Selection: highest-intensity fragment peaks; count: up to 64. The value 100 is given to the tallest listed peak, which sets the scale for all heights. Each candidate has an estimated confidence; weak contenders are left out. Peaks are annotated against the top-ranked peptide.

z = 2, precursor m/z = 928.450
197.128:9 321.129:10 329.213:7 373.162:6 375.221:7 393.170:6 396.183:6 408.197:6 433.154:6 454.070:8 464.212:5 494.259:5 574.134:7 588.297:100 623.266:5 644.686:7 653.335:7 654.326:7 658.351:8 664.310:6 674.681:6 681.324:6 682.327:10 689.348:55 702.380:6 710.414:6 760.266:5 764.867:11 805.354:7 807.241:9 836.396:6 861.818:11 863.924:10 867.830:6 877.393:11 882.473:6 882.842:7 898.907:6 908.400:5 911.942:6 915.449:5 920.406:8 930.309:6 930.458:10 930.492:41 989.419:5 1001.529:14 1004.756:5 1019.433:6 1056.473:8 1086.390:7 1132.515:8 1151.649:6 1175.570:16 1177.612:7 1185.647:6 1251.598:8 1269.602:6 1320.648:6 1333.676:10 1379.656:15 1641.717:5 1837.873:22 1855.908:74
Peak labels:
m/z 197.128: b2-H2O
m/z 588.297: y5
m/z 681.324: b6
m/z 689.348: y6
m/z 908.400: b8-H2O
m/z 930.492: y8
m/z 1001.529: y9
m/z 1175.570: y10
m/z 1379.656: y12
ID: LTDFGFC(+71.04)AQITPEQSK
Probability: 0.90
Molecular formula: C82H126N20O27S | Explained intensity: 36% | Cleavages seen: 6 of 15 | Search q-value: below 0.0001 | Observed mass: 1854.885 Da | Residues whose order the peaks leave open: L1-F4, G5-F6, Q9-I10, P12-K16

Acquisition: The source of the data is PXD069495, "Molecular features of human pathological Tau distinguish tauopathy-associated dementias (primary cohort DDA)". The sample material stems from Homo sapiens. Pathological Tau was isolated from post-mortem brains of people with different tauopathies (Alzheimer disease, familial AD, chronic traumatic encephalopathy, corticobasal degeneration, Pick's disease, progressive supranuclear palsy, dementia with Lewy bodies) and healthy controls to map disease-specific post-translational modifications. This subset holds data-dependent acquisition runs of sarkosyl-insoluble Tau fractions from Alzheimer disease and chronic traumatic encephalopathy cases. Cleaved with trypsin. The instrument used was timsTOF Pro.